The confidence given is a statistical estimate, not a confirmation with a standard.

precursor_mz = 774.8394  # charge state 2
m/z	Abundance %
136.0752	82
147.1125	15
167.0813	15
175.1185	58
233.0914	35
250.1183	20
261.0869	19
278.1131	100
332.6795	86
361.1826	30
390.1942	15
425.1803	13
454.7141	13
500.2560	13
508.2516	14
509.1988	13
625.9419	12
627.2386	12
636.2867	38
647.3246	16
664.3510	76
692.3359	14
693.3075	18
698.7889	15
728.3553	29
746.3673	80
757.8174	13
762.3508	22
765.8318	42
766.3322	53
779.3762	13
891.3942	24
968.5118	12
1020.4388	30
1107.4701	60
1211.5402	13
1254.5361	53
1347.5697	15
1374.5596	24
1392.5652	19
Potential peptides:
  YNFSEEDFRGER - near certain
PTMs: none; Backbone bonds with an ion: 8 of 11; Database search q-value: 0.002; Taxon: Flavobacterium johnsoniae; Order taken from the database: S4-E5, F8-R9, G10-E11
Assignments:
175.1185	y1+
361.1826	y3+
664.3510	y5+
779.3762	y6+
390.1942	y6++
454.7141	y7++
636.2867	y10++
693.3075	y11++
278.1131	b2+
425.1803	b3+
1374.5596	b11+
500.2560	y4-NH3+
647.3246	y5-NH3+
762.3508	y6-NH3+
891.3942	y7-NH3+
1020.4388	y8-NH3+
1107.4701	y9-NH3+
1254.5361	y10-NH3+
261.0869	b2-NH3+
250.1183	a2+
765.8318	p-H2O++
766.3322	p-NH3++
136.0752	Y immonium

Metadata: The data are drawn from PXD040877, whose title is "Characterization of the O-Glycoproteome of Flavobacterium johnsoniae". Sample organism: Flavobacterium johnsoniae UW101. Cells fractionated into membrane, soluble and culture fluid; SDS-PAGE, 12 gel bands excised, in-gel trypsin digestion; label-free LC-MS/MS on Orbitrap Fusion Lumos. Conditions of this sample: strain: UW101; extract: SDS-PAGE gel bands, trypsin digest. Protein cleavage by trypsin. Instrument for these spectra: Orbitrap Fusion Lumos.